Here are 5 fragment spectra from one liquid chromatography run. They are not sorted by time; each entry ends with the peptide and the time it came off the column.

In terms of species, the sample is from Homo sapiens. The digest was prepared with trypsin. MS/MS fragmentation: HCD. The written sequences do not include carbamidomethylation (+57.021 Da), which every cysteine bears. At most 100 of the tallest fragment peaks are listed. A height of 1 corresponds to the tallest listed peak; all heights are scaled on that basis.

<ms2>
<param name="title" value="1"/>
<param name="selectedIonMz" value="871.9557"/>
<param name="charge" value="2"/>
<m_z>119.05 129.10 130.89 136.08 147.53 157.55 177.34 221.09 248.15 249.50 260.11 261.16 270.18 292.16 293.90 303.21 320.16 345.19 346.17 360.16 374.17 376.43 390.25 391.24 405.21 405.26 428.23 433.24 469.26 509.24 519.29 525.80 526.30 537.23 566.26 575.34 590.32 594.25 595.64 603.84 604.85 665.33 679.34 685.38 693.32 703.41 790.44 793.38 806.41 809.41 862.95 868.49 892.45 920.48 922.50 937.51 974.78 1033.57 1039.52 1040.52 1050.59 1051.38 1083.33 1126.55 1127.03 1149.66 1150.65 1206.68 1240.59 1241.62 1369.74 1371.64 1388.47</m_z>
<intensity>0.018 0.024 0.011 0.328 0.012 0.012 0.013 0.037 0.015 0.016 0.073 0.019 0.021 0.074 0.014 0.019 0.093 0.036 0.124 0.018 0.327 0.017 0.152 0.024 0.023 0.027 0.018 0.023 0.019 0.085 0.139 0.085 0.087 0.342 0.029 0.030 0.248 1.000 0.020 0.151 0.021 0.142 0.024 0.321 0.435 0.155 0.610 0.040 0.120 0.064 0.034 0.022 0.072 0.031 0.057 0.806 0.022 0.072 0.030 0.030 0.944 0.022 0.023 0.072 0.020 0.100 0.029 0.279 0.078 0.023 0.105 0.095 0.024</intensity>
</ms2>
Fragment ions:
ion	m/z
y2 +RK	303.21
y3 +S	390.25
y4 +E	519.29
y5 +A	590.32
y6 +L	703.41
y7 +S	790.44
y8 +F	937.51
y9 +L	1050.59
y9²⁺	525.80
y10 +V	1149.66
y10²⁺	575.34
y11 +G	1206.68
y11²⁺	603.84
y12 +Y	1369.74
y12²⁺	685.38
b3 +(-17.03)-QYV	374.17
b4 +Y	537.23
b5 +G	594.25
b6 +V	693.32
b7 +L	806.41
y1-H2O	129.10
y8-NH3	920.48
a3	346.17
a4	509.24
a5	566.26
a6	665.33
precursor-H2O²⁺	862.95
int(YG)	221.09
int(LF)	261.16
int(GVL)	270.18
int(VYG)	320.16
int(YGVL)	433.24
immonium Y	136.08
y9²⁺ M+1	526.30
First choice: (-17.03)-QYVYGVLFSLAESRK - firm, 99%
RT: 63.8 min

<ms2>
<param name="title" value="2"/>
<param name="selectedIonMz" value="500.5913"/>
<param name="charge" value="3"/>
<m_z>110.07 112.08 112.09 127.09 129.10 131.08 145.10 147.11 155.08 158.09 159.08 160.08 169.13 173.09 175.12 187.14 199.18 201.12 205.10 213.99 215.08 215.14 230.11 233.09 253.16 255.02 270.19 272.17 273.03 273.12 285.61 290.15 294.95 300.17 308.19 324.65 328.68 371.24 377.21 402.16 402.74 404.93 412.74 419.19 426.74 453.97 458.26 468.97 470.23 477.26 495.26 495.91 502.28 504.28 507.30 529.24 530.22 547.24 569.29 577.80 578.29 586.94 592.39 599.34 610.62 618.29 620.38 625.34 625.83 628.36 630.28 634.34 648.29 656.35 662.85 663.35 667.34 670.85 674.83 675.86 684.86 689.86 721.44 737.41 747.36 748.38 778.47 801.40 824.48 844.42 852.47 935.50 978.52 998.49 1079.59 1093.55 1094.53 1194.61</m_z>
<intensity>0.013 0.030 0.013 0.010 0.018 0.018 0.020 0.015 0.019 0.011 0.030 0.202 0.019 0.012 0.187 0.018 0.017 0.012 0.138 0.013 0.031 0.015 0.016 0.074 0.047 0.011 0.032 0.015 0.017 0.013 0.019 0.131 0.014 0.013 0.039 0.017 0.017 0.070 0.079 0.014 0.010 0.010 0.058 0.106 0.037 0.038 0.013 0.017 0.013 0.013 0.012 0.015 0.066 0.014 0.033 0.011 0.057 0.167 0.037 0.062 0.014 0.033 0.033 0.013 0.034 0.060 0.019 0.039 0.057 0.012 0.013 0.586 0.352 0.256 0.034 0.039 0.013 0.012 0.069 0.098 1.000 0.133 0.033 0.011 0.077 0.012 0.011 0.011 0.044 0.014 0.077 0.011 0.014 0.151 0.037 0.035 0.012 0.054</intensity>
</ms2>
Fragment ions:
ion	m/z
y1 +R	175.12
y2 +D	290.15
y3 +E	419.19
y4 +Q	547.24
y5 +T	648.29
y5²⁺	324.65
y6 +V	747.36
y7 +P	844.42
y9 +PG	998.49
y10²⁺ +R	577.80
y11²⁺ +L	634.34
y12²⁺ +T	684.86
b2 +MT	233.09
b4 +LR	502.28
b5 +P	599.34
b5²⁺	300.17
b6 +G	656.35
b6²⁺	328.68
b7²⁺ +P	377.21
b8 +V	852.47
b8²⁺	426.74
b9²⁺ +T	477.26
y1-NH3	158.09
y2-NH3	273.12
y3-NH3	402.16
y4-H2O	529.24
y4-NH3	530.22
y5-H2O	630.28
y10-NH3²⁺	569.29
y11-H2O²⁺	625.34
y11-NH3²⁺	625.83
y12-H2O²⁺	675.86
b2-H2O	215.08
b9-H2O	935.50
a2	205.10
a6	628.36
a8	824.48
int(PG-CO)	127.09
int(PG)	155.08
int(TL-CO)	187.14
int(VT)	201.12
int(TL)	215.14
int(TQ)	230.11
int(LR)	270.19
int(TLR)	371.24
immonium R-NH3	112.09
First choice: MTLRPGPVTQEDR - firm, 99%
RT: 33.1 min

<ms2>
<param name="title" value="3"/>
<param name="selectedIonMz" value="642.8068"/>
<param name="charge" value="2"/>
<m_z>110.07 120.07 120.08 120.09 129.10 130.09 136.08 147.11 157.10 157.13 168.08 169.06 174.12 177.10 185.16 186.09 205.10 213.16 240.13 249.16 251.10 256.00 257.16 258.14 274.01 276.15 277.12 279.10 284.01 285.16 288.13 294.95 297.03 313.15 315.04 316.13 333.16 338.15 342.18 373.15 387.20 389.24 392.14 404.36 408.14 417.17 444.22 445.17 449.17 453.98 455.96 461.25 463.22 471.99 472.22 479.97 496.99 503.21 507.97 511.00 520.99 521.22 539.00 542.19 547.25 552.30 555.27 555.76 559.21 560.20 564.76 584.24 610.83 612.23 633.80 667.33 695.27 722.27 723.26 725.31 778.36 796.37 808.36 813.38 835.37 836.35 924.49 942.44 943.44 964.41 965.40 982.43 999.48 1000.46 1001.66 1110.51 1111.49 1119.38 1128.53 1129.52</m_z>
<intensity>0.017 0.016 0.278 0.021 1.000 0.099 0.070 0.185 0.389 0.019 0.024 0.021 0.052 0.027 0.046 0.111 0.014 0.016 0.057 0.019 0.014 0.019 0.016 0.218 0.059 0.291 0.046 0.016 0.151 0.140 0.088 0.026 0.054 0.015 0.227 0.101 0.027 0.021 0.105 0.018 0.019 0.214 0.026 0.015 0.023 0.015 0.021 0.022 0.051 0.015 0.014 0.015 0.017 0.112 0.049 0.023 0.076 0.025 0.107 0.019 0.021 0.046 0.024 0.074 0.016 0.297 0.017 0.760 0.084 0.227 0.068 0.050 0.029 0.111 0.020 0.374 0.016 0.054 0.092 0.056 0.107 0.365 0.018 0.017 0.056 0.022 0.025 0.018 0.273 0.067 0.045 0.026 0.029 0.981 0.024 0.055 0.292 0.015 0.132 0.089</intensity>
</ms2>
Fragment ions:
ion	m/z
y1 +K	147.11
y2 +E	276.15
y3 +I	389.24
y4 +Y	552.30
y5 +D	667.33
y6 +Q(+0.98)	796.37
y7 +F	943.44
y7²⁺	472.22
y8 +G	1000.46
y9²⁺ +Q	564.76
b2 +GV	157.10
b3 +Q	285.16
b4 +G	342.18
y1-NH3	130.09
y2-H2O	258.14
y6-H2O	778.36
y7-H2O²⁺	463.22
y9-H2O	1110.51
y9-NH3	1111.49
y9-H2O²⁺	555.76
a2	129.10
a3	257.16
precursor-H2O²⁺	633.80
int(GF-CO)	177.10
int(QG)	186.09
int(GF)	205.10
int(DY-CO)	251.10
int(FQ(+0.98))	277.12
int(DY)	279.10
int(QGF)	333.16
int(Q(+0.98)DY)	408.14
int(GFQ(+0.98)D)	449.17
int(Q(+0.98)DYI)	521.22
immonium F	120.08
immonium Y	136.08
First choice: GVQGFQ(+0.98)DYIEK - firm, 99%
RT: 44.7 min

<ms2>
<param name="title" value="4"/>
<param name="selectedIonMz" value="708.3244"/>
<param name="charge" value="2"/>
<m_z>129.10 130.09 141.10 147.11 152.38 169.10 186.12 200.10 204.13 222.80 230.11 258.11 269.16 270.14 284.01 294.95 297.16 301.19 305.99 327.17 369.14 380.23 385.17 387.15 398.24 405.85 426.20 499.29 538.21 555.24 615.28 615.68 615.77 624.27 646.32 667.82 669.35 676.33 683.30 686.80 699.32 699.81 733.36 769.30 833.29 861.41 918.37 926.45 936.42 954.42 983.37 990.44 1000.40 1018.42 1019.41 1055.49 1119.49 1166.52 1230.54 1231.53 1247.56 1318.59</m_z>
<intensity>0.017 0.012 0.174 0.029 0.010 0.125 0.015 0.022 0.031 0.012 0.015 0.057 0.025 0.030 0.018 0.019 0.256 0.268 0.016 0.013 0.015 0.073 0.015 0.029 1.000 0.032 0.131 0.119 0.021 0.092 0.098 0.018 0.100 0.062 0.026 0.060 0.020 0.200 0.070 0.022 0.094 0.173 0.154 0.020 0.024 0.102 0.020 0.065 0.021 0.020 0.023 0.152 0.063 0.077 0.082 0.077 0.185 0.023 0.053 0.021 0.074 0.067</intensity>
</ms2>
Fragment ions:
ion	m/z
y1 +K	147.11
y2 +G	204.13
y3 +P	301.19
y4 +P	398.24
y5 +T	499.29
y6 +M(+15.99)	646.32
y7 +S	733.36
y8 +Q	861.41
y9 +E	990.44
y10 +E	1119.49
y11 +Q	1247.56
y11²⁺	624.27
y12 +A	1318.59
b2 +PA	169.10
b3 +Q	297.16
b4 +E	426.20
b5 +E	555.24
b6 +Q	683.30
b9 +SM(+15.99)T	1018.42
y1-H2O	129.10
y1-NH3	130.09
y2-H2O	186.12
y4-H2O	380.23
y7-CH4SO	669.35
y10-CH4SO	1055.49
y11-NH3	1230.54
y11-H2O²⁺	615.28
y11-NH3²⁺	615.77
b5-NH3	538.21
b9-CH4SO	954.42
b9-H2O	1000.40
a2	141.10
a3	269.16
precursor-CH4SO²⁺	676.33
precursor-H2O²⁺	699.32
precursor-NH3²⁺	699.81
int(AQ)	200.10
int(QE-CO)	230.11
int(QE)	258.11
int(QEE-H2O)	369.14
int(QEE)	387.15
First choice: PAQEEQSM(+15.99)TPPGK - firm, 99%
RT: 22.5 min

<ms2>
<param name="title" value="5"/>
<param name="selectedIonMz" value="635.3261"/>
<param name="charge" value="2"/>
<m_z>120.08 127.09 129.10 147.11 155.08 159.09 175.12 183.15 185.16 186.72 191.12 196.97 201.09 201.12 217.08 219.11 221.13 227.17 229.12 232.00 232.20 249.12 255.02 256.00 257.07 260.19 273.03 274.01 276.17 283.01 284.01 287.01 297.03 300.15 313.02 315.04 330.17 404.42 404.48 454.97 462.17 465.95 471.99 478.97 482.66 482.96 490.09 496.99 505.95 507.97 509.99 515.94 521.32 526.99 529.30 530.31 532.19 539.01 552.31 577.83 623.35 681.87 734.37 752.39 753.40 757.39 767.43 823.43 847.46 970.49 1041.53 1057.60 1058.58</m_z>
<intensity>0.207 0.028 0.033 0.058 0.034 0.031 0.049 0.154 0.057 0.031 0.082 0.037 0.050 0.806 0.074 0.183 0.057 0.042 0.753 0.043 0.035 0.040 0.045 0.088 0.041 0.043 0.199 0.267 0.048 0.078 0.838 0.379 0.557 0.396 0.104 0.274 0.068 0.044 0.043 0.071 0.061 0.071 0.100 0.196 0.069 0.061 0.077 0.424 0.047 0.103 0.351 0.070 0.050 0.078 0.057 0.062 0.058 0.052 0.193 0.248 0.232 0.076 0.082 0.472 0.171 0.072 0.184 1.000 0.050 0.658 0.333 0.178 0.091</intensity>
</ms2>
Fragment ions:
ion	m/z
y1 +R	175.12
y2 +T	276.17
y4 +YL	552.31
y5 +A	623.35
y6 +Q(+0.98)	752.39
y7 +A	823.43
y8 +F	970.49
y9 +A	1041.53
b2 +DL	229.12
b3 +A	300.15
y6-H2O	734.37
a2	201.12
int(AF-CO)	191.12
int(AQ(+0.98))	201.09
int(AF)	219.11
immonium F	120.08
First choice: DLAFAQ(+0.98)AYLTR - firm, 99%
RT: 52.9 min